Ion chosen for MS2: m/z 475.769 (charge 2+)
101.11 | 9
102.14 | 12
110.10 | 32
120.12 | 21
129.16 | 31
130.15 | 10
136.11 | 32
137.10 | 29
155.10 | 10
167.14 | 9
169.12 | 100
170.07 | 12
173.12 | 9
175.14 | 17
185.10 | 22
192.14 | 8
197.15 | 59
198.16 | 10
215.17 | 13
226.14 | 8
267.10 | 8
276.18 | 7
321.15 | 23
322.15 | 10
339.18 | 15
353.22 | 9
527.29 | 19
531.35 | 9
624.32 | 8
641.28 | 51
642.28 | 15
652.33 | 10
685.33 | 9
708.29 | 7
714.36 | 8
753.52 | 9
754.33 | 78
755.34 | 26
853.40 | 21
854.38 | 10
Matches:
#1 PVINSTPGR(+10.01) - 99%
Calculated mass: 949.5220 Da
Cleavages seen: 6 of 8
Source protein: Cell division cycle 5-like protein (CDC5L, Q99459)
Residues: 433-441
Annotated peaks:
y1-H2O: 167.14
a2: 169.12
y1: 185.10
b2: 197.15
y3-H2O or y6^2: 321.15
y3: 339.18
y5: 527.29
y6-NH3: 624.32
y6: 641.28
y6+i: 642.28
y7: 754.33
y7+i: 755.34
y8: 853.40
y8+i: 854.38

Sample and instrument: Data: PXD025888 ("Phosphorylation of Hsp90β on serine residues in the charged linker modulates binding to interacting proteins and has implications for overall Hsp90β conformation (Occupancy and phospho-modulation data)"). The origin of the sample is Homo sapiens. Run on Orbitrap Fusion. Low-resolution MS/MS; allow 0.5 m/z on fragment masses.